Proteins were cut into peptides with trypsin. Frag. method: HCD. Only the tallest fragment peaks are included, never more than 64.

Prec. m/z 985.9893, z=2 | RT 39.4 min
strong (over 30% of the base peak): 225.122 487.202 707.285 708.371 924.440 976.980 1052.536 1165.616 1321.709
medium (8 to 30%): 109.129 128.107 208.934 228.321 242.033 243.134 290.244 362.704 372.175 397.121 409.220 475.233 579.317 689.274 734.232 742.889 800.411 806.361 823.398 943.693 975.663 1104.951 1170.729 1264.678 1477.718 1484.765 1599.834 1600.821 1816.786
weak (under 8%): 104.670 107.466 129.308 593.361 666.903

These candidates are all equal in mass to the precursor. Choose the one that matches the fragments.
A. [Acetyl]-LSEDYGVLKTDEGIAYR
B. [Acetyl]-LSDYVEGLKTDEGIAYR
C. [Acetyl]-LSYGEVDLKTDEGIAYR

Choose A, [Acetyl]-LSEDYGVLKTDEGIAYR.

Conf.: 99%
What each peak is: 976.980 = parent-H2O^2; 1165.616 = y10; 924.440 = y8; 1321.709 = y12; 1052.536 = y9; 707.285 = b6; 487.202 = b4; 225.122 = b2-H2O; 708.371 = y6; 128.107 = a1; 823.398 = y7; 742.889 = y13^2; 689.274 = b6-H2O; 1484.765 = y13; 800.411 = y14^2; 1264.678 = y11; 806.361 = b7; 409.220 = y3; 243.134 = b2; 579.317 = y5; 372.175 = b3